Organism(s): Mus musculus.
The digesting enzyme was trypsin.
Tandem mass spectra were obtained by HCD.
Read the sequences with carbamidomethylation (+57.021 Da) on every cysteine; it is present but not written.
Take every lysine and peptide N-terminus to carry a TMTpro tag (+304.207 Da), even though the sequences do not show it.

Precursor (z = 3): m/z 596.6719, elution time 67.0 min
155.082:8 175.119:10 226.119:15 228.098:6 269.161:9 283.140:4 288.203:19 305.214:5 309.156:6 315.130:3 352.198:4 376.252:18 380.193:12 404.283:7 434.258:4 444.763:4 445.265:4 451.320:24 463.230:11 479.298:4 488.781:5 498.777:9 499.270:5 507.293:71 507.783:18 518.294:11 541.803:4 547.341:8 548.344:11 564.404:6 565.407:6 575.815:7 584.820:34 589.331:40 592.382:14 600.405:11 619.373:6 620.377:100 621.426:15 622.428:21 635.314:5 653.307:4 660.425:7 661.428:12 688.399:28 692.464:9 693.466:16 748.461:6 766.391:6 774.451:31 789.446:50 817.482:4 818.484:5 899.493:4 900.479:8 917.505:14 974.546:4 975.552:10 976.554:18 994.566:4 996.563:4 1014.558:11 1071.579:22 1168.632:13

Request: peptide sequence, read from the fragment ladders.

A neutral mass of 1786.994 Da follows from the precursor at m/z 596.6719 with charge 3+.

With water plus a proton (19.018) as the starting point, the y ladder from the C-terminus reads:
y1 175.119: +156.101 = R
y2 288.203: +113.084 = L/I
y4 518.294: +230.091 = possibly E + T, or M + V (order not shown)
y5 589.331: +71.037 = A
y6 688.399: +99.068 = V
y7 789.446: +101.047 = T
y8 917.505: +128.059 = Q
y9 1014.558: +97.053 = P
y10 1071.579: +57.021 = G
y11 1168.632: +97.053 = P
Spacing between the final y ion and MH+: 619.37 = unidentified residues

b ladder as read from the N-terminus, with a proton (1.007) as the base:
b1 376.252: +375.245 = A with the terminal +304.21
b2 507.293: +131.041 = M
b3 620.377: +113.084 = L/I
b5 774.451: +154.074 = possibly G + P (order not shown)

Combined: AMLPGPQTVA<230.091>LR. These steps give only the mass of each gap. L is written for L/I.

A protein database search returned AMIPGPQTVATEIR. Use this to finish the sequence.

TE accounts for the 230.091 gap (calc. 230.090).
The peptide's calculated mass is 1786.994 Da.

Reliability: almost certain
Fragment ions:
y(1)	175.119
y(2)	288.203
y(4)	518.294
y(5)	589.331
y(6)	688.399
y(7)	789.446
y(8)	917.505
y(9)	1014.558
y(9)++	507.783
y(10)	1071.579
y(11)	1168.632
y(11)++	584.820
b(1)	376.252
b(2)	507.293
b(3)	620.377
b(5)	774.451
y(8)-H2O	899.493
y(8)-NH3	900.479
y(9)-H2O++	498.777
y(9)-NH3++	499.270
y(11)-H2O++	575.815
a(2)	479.298
a(3)	592.382
internal-PG	155.082
internal-PQ	226.119
internal-GPQ	283.140
internal-PGPQ	380.193
tag ion	305.214